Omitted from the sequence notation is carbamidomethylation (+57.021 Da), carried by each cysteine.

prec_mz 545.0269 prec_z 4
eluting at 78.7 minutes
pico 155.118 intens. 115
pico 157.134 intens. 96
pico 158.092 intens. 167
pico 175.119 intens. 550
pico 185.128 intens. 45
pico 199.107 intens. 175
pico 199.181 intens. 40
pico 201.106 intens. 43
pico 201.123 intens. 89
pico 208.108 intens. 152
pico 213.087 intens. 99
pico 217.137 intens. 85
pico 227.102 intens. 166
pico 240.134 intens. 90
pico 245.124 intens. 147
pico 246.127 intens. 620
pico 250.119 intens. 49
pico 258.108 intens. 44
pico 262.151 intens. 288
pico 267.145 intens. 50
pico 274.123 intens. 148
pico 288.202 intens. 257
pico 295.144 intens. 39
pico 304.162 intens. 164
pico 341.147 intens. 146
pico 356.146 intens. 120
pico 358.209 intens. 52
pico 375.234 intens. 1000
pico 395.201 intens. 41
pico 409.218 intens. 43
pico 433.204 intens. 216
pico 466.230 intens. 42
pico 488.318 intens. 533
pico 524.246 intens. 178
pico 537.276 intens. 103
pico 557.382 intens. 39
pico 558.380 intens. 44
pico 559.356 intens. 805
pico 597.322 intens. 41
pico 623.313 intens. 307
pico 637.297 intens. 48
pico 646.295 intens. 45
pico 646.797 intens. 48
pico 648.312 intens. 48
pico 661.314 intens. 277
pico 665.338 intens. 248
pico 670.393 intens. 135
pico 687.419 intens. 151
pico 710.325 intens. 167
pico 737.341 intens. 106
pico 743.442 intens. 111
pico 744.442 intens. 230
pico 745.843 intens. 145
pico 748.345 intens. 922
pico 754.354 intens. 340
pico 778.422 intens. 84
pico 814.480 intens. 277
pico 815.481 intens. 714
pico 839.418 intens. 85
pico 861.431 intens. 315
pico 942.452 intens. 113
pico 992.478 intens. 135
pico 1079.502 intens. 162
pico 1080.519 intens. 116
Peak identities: y1 at 175.119, y2 at 262.151, y3 at 375.234, y4 at 488.318, y5 at 559.356, y6 at 687.419, b2 at 227.102, b3 at 356.146, b5 at 597.322, b8 at 942.452, b9 at 1079.502, b11^2 at 646.295, b12^2 at 710.325, b13^2 at 745.843, y1-17 at 158.092, y2-17 at 245.124, y3-17 at 358.209, y6-17 at 670.393, b4-18 at 466.230, b11-18^2 at 637.297, a2 at 199.107, int AI-28 at 157.134, int AI at 185.128, int LS at 201.123, int PD at 213.087, int PDQ at 341.147, b11^2 iso1 at 646.797
Best hit: (+26)-EAEKLESEHPDQAQAILSR
Estimated confidence: high
Calculated monoisotopic mass: 2176.0760 Da | Precursor mass error: +1.1 ppm | Protein match: Spectrin beta chain, non-erythrocytic 1 (Sptbn1, Q62261) | Protein's organism: Mus musculus | Precursor neutral mass: 2176.078 Da

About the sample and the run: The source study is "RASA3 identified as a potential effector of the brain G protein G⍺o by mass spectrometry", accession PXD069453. This one is from Mus musculus. Experimental condition: material: whole brain lysate immunoprecipitate; treatment: control IgG IP; extract: gel plug in-gel tryptic digest. Peptides were generated by digestion with trypsin. Spectra were acquired by HCD fragmentation; the instrument was Q Exactive Plus.